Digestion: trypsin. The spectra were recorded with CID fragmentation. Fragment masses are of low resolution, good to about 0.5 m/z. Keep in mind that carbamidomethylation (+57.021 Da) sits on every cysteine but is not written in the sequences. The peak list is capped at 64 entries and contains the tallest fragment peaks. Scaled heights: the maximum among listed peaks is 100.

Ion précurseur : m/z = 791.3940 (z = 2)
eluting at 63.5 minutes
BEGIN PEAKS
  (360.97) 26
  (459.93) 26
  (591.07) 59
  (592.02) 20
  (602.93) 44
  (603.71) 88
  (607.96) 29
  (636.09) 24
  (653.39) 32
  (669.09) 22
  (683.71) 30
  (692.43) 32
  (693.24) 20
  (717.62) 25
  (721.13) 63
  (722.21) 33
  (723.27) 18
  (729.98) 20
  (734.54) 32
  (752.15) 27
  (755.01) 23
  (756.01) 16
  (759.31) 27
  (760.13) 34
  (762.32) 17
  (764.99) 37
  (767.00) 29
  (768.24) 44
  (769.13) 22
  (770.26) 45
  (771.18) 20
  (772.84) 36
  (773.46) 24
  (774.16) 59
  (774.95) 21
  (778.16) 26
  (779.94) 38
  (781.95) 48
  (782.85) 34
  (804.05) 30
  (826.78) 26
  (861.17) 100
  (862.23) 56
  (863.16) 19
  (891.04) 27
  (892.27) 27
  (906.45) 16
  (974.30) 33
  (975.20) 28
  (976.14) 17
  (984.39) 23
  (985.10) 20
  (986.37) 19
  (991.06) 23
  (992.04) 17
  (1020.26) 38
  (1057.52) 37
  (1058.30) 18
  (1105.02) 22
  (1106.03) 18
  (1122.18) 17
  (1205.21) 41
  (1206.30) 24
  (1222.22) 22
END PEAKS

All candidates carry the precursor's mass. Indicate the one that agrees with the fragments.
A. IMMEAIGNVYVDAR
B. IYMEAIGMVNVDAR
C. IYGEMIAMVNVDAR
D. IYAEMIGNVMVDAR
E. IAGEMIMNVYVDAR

Result: D, IYAEMIGNVMVDAR. Matched b and y ions per candidate: 8 for A, 11 for B, 7 for C, 15 for D and 5 for E.

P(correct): 0.99
Matched peaks: 360.97 (y3), 459.93 (y4), 591.07 (y5), 592.02 (y5 13C), 607.96 (b5), 653.39 (y12²⁺), 721.13 (b6), 722.21 (b6 13C), 760.13 (b7-H2O), 778.16 (b7), 781.95 (precursor-H2O²⁺), 861.17 (y8), 862.23 (y8 13C), 974.30 (y9)